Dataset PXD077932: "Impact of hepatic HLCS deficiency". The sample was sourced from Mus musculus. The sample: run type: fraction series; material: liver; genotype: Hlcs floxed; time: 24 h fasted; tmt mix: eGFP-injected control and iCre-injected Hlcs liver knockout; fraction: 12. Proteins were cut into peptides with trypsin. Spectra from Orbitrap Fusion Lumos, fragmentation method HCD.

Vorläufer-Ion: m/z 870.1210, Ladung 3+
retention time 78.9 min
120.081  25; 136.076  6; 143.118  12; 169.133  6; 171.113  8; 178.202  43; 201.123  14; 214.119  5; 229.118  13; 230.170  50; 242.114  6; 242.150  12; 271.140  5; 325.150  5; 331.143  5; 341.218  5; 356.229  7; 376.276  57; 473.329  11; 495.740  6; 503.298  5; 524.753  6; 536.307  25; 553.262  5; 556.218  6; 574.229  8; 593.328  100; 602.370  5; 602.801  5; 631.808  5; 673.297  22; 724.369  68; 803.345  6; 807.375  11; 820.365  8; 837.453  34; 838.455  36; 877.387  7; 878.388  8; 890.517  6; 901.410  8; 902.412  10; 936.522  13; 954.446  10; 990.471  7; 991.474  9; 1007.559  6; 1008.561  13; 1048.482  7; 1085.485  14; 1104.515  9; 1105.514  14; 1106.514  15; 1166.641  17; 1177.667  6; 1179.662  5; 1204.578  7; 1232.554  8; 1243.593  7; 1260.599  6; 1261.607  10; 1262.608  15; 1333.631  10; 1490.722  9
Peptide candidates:
  VEPGSTC(cam)AVFGLGGVGLAVIMGC(cam)K(tmt) - 0.99
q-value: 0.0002 | Protein match: Alcohol dehydrogenase class-3 (Adh5, P28474) | Observed mass: 2607.341 Da | Order not fixed by the main ion series: V1-E2, P3-V9, G11-V15, G16-L17
Interpreted peaks:
376.276,y1 +K(tmt)
536.307,y2 +C(cam)
593.328,y3 +G
724.369,y4 +M
837.453,y5 +I
936.522,y6 +V
1007.559,y7 +A
1177.667,y9 +GL
229.118,b2 +VE
901.410,b9
1048.482,b10 +F
553.262,b6-H2O
201.123,a2
143.118,internal-AV-CO
171.113,internal-AV
214.119,internal-GGV
242.114,internal-PGS
242.150,internal-GLA
271.140,internal-GGVG
331.143,internal-C(cam)AV
341.218,internal-VGLA
574.229,internal-PGSTC(cam)A
120.081,imm F
230.170,intact tag
838.455,y5 M+1